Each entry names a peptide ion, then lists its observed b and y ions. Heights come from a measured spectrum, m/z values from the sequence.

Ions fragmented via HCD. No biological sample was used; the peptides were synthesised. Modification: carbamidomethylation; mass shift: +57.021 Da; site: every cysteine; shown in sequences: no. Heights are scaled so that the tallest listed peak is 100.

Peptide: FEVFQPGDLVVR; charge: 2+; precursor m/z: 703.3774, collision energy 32
175.12 5 y1+
274.19 2 y2+
277.12 65 b2+
373.26 2 y3+
376.19 24 b3+
378.22 3 y7++
486.34 12 y4+
523.26 3 b4+
601.37 1 y5+
651.31 1 b5+
658.39 4 y6+
755.44 100 y7+
883.50 16 y8+
1030.57 27 y9+
1129.64 11 y10+

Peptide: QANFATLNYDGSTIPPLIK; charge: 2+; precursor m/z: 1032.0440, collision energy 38
147.11 3 y1+
200.10 9 b2+
260.20 6 y2+
314.15 9 b3+
373.28 2 y3+
461.21 3 b4+
470.33 17 y4+
532.25 1 b5+
567.39 100 y5+
680.47 3 y6+
925.57 2 y9+
1040.60 1 y10+
1317.70 1 y12+

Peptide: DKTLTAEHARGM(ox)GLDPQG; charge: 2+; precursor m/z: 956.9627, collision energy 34
204.10 15 y2+
244.13 23 b2+
301.15 100 y3+
345.18 18 b3+
416.18 5 y4+
458.26 5 b4+
559.31 5 b5+
664.32 4 b12++
749.38 4 b14++
806.89 29 b15++
896.45 6 b8+
919.45 14 b17++
1017.48 4 y10+
1123.59 6 b10+
1154.54 7 y11+

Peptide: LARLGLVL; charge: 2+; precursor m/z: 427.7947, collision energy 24
132.10 52 y1+
185.13 2 b2+
231.17 18 y2+
312.71 6 b6++
341.23 3 b3+
362.25 14 b7++
454.31 2 b4+
511.34 5 b5+
624.42 91 b6+
670.46 5 y6+
723.49 100 b7+
741.50 4 y7+

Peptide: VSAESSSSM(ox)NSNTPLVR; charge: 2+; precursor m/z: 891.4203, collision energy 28
175.12 29 y1+
187.11 5 b2+
258.14 4 b3+
274.19 12 y2+
387.19 18 b4+
387.27 4 y3+
474.22 7 b5+
484.32 100 y4+
561.25 3 b6+
585.37 22 y5+
648.28 3 b7+
654.81 3 y12++
698.33 12 y13++
699.41 15 y6+
735.32 2 b8+
762.85 9 y14++
786.45 20 y7+
798.37 13 y15++
841.89 7 y16++
900.49 27 y8+
996.39 5 b10+
1047.53 17 y9+
1083.43 4 b11+
1134.56 35 y10+
1197.47 5 b12+
1221.59 34 y11+
1298.52 12 b13+
1308.62 25 y12+
1395.65 28 y13+
1524.70 3 y14+
1607.72 2 b16+

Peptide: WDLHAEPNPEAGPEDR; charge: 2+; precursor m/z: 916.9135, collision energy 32
175.12 26 y1+
290.15 6 y2+
302.11 7 b2+
415.20 2 b3+
516.24 3 y4+
541.25 2 y10++
552.26 14 b4+
573.26 7 y5+
623.29 16 b5+
644.30 13 y6+
709.82 20 y13++
752.34 23 b6+
766.36 11 y14++
823.87 3 y15++
870.40 17 y8+
963.43 4 b8+
984.44 3 y9+
1081.49 100 y10+
1189.53 2 b10+
1210.53 28 y11+
1260.56 2 b11+
1281.57 45 y12+
1414.64 4 b13+
1418.63 5 y13+
1531.71 2 y14+
1543.68 4 b14+

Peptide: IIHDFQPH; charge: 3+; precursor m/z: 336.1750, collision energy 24
127.07 1 y2++
156.08 19 y1+
240.13 3 b4++
253.13 42 y2+
364.23 3 b3+
381.19 3 y3+
390.67 97 y6++
447.22 100 y7++
479.26 8 b4+
626.33 2 b5+
643.28 34 y5+
780.34 4 y6+

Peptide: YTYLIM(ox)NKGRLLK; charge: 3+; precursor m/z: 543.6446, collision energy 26
147.11 1 y1+
265.12 22 b2+
428.18 2 b3+
488.29 3 y8++
544.83 15 y9++
586.40 1 y5+
601.38 19 y10++
682.91 100 y11++
733.43 34 y12++

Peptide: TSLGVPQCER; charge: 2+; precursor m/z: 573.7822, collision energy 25
175.12 2 y1+
189.09 4 b2+
302.17 1 b3+
345.16 8 y5++
359.19 12 b4+
394.69 1 y6++
458.26 14 b5+
464.19 1 y3+
479.74 8 y8++
689.30 100 y5+
788.37 4 y6+
845.39 19 y7+
958.48 5 y8+

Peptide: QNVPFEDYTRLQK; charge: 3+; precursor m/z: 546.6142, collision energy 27
147.11 3 y1+
243.11 7 b2+
342.18 5 b3+
404.74 4 y6++
462.25 2 y7++
526.77 4 y8++
600.31 13 y9++
645.40 3 y5+
648.83 100 y10++
698.37 13 y11++
746.36 1 b12++
755.39 2 y12++
808.47 3 y6+
923.49 4 y7+
1052.54 5 y8+
1199.61 2 y9+